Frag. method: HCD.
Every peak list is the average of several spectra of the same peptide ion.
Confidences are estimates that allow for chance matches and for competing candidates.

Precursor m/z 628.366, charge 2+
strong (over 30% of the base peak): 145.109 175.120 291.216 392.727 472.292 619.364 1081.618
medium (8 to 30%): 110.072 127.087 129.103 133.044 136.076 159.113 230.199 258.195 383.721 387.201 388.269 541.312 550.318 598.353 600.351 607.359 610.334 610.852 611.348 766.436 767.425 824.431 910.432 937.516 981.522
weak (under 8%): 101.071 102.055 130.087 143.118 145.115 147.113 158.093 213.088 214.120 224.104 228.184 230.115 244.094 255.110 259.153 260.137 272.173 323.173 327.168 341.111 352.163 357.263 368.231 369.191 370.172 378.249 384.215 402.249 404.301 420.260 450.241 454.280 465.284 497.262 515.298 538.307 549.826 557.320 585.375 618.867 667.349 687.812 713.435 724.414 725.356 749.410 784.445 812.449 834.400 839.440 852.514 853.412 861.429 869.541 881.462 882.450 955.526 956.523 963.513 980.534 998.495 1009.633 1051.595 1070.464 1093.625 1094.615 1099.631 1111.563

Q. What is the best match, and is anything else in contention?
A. [+144.1021]-IVDQIRPDR (confidence 99%)

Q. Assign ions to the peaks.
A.
101.071,imm(Q)
145.109,whole tag
158.093,y1-NH3
175.120,y1
213.088,internal-PD
230.199,a1
244.094,internal-DQ
258.195,b1
357.263,b2
369.191,y3-H2O
370.172,y3-NH3
383.721,y6-H2O^2+
384.215,y6-NH3^2+
387.201,y3
392.727,y6^2+
450.241,y7^2+
454.280,b3-H2O
472.292,b3
541.312,b8^2+
600.351,b4
619.364,precursor-H2O^2+
713.435,b5
766.436,y6-H2O
767.425,y6-NH3
784.445,y6
852.514,b6-NH3
869.541,b6
881.462,y7-H2O
882.450,y7-NH3
980.534,y8-H2O
981.522,y8-NH3
1081.618,b8

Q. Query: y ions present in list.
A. y1, y3, y6 and y7.